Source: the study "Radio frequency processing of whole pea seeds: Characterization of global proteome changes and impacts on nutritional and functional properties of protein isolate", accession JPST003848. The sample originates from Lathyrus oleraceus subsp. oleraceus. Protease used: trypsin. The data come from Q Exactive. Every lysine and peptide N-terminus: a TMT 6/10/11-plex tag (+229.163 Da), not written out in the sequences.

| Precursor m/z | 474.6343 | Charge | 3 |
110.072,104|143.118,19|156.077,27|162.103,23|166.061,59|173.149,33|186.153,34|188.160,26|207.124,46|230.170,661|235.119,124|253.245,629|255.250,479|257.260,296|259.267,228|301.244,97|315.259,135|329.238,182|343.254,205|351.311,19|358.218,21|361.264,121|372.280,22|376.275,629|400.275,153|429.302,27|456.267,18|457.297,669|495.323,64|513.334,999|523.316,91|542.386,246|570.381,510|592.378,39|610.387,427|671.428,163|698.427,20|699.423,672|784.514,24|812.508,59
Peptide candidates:
- VAGIELPHK (confident)
Theoretical neutral mass: 1420.8808 Da
Explained intensity: 70%
Cleavages seen: 8 of 8
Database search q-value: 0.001
Taxon: Pisum sativum
Annotated peaks: imm H = 110.07, int. PH-CO = 207.12, tag ion = 230.17, int. PH = 235.12, a1 = 301.24, b1 = 329.24, a2 = 372.28, y1 = 376.28, b2 = 400.28, a3 = 429.30, b3 = 457.30, y2-H2O = 495.32, y2 = 513.33, a4 = 542.39, b4 = 570.38, y3-H2O = 592.38, y3 = 610.39, a5 = 671.43, b5 = 699.42, a6 = 784.51, b6 = 812.51